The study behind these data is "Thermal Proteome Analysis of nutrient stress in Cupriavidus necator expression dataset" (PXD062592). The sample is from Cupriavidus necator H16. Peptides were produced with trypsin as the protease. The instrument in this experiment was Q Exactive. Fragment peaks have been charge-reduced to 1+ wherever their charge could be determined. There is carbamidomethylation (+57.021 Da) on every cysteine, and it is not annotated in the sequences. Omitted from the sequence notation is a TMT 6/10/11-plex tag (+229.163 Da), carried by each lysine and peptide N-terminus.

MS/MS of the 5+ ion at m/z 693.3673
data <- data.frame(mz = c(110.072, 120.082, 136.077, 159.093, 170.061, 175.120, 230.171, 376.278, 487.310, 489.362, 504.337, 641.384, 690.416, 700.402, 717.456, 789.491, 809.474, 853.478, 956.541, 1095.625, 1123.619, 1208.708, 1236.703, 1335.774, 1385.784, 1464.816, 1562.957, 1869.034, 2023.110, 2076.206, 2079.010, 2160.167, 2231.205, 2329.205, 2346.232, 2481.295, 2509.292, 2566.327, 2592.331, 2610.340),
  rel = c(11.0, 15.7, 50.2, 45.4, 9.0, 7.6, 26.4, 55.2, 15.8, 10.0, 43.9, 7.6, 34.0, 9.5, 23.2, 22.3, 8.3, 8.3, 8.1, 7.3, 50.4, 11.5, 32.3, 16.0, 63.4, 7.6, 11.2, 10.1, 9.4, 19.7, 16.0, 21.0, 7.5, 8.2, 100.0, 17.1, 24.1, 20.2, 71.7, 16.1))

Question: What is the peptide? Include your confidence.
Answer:
* SKDYGNIVETFRPGHADYTYWQK 0.99

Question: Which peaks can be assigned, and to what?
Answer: 2346.232 = b17 | 2592.331 = b19-H2O | 376.278 = y1 | 1123.619 = b6 | 136.077 = Imm-Y | 159.093 = Imm-W | 504.337 = y2 | 690.416 = y3 | 1236.703 = b7 | 230.171 = tag ion | 2509.292 = b18 | 789.491 = b3 | 2160.167 = b15 | 2481.295 = a18 | 2610.340 = b19 | 1335.774 = b8 | 487.310 = y2-NH3 | 120.082 = Imm-F | 1208.708 = a7 | 110.072 = Imm-H | 1869.034 = b12 | 2023.110 = b14 | 853.478 = y4 | 2329.205 = b17-NH3 | 1464.816 = b9 | 2231.205 = b16 | 1095.625 = a6

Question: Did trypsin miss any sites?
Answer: n = 1; after K2.

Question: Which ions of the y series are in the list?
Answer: y1, y2, y3 and y4.

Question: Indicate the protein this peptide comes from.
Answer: Chorismate synthase (aroC, Q0KC14), residues 92 to 114.